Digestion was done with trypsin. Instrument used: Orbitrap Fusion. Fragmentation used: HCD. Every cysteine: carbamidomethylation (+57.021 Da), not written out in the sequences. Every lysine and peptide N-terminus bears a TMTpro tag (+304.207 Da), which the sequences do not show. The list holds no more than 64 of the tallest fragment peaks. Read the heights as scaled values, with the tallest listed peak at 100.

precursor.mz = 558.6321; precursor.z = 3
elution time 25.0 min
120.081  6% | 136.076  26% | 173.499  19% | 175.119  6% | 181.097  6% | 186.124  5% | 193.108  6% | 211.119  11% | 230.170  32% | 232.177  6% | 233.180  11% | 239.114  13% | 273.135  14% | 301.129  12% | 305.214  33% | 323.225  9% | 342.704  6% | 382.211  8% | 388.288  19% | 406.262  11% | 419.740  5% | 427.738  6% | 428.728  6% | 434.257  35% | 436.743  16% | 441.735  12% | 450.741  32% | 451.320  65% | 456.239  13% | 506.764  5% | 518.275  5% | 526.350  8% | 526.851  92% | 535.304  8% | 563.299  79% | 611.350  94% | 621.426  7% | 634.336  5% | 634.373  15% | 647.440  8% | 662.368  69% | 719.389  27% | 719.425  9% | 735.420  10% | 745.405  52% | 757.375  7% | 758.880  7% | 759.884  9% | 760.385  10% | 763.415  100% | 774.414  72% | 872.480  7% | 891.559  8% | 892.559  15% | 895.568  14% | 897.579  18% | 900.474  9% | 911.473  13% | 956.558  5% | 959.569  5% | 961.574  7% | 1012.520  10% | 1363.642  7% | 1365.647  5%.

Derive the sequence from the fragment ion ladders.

The neutral mass calculated from the precursor m/z 558.6321 and charge 3+ is 1672.874 Da.

y series, C-terminal residue first, counted from water plus a proton (19.018):
y1 451.320: +432.302 = K(+304.21)
y2 611.350: +160.030 = C(+57.02)
y3 774.414: +163.064 = Y
y4 911.473: +137.059 = H
y5 1012.520: +101.047 = T
From the final y ion to the full peptide (MH+): 661.36 = a gap that this step does not resolve

In the b series, reading runs from the N-terminus and begins at a proton (1.007):
b1 434.257: +433.250 = E with the terminal +304.21
b2 563.299: +129.042 = E
b3 662.368: +99.069 = V
b4 763.415: +101.047 = T
b5 900.474: +137.059 = H
Interval from the last b ion to the full peptide (MH+ less H2O): 755.40 = a gap that this step does not resolve

EEVTHYCK is the matched peptide, and its calculated mass is 1672.874 Da.

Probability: 99%
Annotated peaks: immonium Y = 136.076, int. TH-28 = 211.119, int. TH = 239.114, int. HY-28 = 273.135, int. HY = 301.129, cleaved tag = 305.214, a1 = 406.262, b1 = 434.257, b5-18^2 = 441.735, b5^2 = 450.741, y1 = 451.320, y4^2 = 456.239, y5^2 = 506.764, a2 = 535.304, b2 = 563.299, y2 = 611.350, a3 = 634.373, b3 = 662.368, a4 = 735.420, b4-18 = 745.405, b4 = 763.415, y3 = 774.414, a5 = 872.480, b5 = 900.474, y4 = 911.473, y5 = 1012.520